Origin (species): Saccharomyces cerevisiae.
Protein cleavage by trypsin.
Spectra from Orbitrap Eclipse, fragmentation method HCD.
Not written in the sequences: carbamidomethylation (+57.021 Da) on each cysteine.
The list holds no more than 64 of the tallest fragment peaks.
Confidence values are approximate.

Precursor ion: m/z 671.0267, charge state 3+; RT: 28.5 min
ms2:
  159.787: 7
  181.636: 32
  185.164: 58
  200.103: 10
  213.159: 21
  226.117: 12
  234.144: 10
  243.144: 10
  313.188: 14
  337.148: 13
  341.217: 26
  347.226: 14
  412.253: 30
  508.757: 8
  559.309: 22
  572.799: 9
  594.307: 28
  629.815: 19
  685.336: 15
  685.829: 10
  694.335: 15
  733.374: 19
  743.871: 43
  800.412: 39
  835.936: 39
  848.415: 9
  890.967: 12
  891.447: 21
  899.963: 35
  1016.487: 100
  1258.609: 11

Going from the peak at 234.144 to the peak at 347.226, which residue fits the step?
The spacing of 113.082 matches leucine or isoleucine (L/I), whose residue mass is 113.084.

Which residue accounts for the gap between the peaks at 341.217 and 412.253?
The observed gap, 71.036, agrees with the residue mass of alanine (A), 71.037.

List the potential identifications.
1. LVQAIVENKPADSSPDLSK 0.99

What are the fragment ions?
m/z 1016.487: y10
m/z 185.164: a2
m/z 743.871: y14++
m/z 800.412: y15++
m/z 835.936: y16++
m/z 899.963: y17++
m/z 412.253: b4
m/z 341.217: b3
m/z 559.309: y5
m/z 891.447: y17-NH3++
m/z 213.159: b2
m/z 733.374: y7
m/z 629.815: y12++
m/z 694.335: y13++
m/z 685.336: y13-H2O++
m/z 347.226: y3
m/z 313.188: internal QAI
m/z 890.967: y17-H2O++
m/z 1258.609: y12
m/z 243.144: internal NK
m/z 685.829: y13-NH3++
m/z 234.144: y2
m/z 200.103: internal QA
m/z 572.799: y11++
m/z 508.757: y10++

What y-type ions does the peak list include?
y2, y3, y5, y7, y10, y11, y12, y13, y14, y15, y16 and y17.